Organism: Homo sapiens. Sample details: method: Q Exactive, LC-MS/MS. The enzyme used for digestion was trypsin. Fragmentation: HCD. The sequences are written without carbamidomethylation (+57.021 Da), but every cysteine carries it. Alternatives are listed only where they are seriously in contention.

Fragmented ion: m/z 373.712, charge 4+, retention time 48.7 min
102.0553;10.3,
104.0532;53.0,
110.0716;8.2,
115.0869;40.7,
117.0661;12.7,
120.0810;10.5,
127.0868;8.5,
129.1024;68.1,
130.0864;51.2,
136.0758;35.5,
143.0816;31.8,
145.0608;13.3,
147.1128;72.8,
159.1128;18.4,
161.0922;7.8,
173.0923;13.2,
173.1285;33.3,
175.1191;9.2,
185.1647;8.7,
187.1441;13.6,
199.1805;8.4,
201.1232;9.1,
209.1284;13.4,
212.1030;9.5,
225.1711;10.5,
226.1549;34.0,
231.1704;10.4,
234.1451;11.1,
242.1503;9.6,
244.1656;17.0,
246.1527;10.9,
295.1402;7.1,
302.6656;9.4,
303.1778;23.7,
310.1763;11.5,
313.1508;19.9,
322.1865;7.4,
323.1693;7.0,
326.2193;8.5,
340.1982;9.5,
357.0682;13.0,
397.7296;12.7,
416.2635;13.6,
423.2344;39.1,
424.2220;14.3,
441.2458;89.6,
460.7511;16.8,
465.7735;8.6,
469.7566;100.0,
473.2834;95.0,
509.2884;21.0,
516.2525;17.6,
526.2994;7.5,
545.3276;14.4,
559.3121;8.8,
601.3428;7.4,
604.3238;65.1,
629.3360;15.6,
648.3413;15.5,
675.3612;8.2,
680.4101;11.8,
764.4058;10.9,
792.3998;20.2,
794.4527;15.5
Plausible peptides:
1. KPNTLGSNTRLYK (prob. 99%)
Mods: none
Formula: C65H110N20O20
Theoretical neutral mass: 1490.8205 Da
Explained intensity: 46%
Backbone bonds with an ion: 8 of 12
Residues whose order the peaks leave open: K1-P2, G6-S7, T9-L11
Ion assignments: y8^2+ 469.7566, b4 441.2458, y1 147.1128, y1-H2O 129.1024, y1-NH3 130.0864, b4-H2O 423.2344, imm(Y) 136.0758, b2 226.1549, int(PNT) 313.1508, y8-H2O^2+ 460.7511, y6 794.4527, b4-NH3 424.2220, b2-NH3 209.1284, y6^2+ 397.7296, y5 680.4101, y2 310.1763, b3 340.1982, y9^2+ 526.2994, b3-H2O 322.1865, int(PNT-H2O) 295.1402, b3-NH3 323.1693